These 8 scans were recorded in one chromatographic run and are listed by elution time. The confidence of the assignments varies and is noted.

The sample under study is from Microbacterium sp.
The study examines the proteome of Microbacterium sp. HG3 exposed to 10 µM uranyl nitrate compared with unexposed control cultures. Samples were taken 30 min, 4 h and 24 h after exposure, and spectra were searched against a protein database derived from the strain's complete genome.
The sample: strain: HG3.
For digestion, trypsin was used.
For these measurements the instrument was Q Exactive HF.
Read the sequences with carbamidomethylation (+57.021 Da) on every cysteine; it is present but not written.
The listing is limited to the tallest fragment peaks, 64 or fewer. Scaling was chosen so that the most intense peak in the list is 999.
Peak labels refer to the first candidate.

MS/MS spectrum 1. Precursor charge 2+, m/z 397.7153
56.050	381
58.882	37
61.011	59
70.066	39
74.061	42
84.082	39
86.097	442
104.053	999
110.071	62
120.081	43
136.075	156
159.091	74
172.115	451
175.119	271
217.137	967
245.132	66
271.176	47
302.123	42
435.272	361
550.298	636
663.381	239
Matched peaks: none
Sequences that fit: none found

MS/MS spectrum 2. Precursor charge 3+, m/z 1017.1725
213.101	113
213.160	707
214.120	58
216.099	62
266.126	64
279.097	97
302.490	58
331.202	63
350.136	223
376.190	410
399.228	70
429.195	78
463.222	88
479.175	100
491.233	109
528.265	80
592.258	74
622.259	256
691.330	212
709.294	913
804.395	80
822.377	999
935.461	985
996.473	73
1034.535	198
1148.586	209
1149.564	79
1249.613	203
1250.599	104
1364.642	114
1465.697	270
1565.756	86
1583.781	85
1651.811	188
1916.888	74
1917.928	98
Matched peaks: none
Sequences that fit: not identified
Several fragments fit a peptide of similar m/z: VLYDAEISQIHQSVTDTNVILSMDNSR/3 at m/z 1016.84, with 213.16 b2 | 622.26 y5 | 691.33 b6 | 709.29 y6 | 822.38 y7 | 935.46 y8 | 1034.54 y9 | 1249.61 y11 | 1364.64 y12 | 1465.70 y13

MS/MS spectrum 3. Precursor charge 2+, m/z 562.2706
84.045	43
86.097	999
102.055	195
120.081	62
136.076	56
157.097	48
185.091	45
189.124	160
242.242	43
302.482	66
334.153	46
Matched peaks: 86.10 imm. L/I | 102.06 imm. E | 189.12 y2 | 120.08 imm. F | 334.15 b2 | 84.05 imm. E-H2O
Sequences that fit:
* WFELTEEIG	weak

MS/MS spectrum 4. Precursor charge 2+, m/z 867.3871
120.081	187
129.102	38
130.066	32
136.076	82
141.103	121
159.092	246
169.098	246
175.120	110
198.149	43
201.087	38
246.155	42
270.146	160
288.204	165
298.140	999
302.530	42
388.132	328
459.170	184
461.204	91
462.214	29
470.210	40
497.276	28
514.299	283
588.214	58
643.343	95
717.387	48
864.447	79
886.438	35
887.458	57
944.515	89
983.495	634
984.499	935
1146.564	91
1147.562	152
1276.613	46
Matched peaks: none
Sequences that fit: no confident match

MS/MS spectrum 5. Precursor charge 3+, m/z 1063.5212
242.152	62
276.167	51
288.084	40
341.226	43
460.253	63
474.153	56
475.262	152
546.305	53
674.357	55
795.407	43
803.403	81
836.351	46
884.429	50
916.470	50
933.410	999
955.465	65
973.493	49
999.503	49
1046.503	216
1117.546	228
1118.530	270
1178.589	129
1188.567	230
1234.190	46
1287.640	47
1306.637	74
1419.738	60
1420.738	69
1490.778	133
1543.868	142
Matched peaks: none
Sequences that fit: unidentified

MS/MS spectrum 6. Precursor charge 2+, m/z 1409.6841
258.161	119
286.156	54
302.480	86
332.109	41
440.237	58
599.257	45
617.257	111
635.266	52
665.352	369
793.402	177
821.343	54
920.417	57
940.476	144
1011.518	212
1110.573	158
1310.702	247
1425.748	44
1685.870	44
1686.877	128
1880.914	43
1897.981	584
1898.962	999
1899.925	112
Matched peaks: none
Sequences that fit: unassigned
Several fragments fit a peptide of similar m/z: WVSEDFGVPDFLDSLVAFQPQQHR/2 at m/z 1409.19, with 286.16 b2 | 440.24 y3 | 617.26 b5 | 665.35 y5 | 793.40 y6 | 821.34 b7 | 920.42 b8 | 940.48 y7 | 1011.52 y8 | 1110.57 y9 | 1310.70 y11 | 1685.87 y14

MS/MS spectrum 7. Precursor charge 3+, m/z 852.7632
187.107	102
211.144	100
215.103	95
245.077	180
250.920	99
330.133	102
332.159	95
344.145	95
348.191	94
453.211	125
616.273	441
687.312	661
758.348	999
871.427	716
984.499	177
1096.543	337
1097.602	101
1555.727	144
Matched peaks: none
Sequences that fit: unidentified

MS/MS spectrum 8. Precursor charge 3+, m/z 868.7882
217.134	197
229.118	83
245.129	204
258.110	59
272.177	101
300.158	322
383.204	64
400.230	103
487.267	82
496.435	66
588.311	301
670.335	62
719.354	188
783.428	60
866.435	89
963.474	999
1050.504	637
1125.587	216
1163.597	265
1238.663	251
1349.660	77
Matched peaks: none
Sequences that fit: no peptide assigned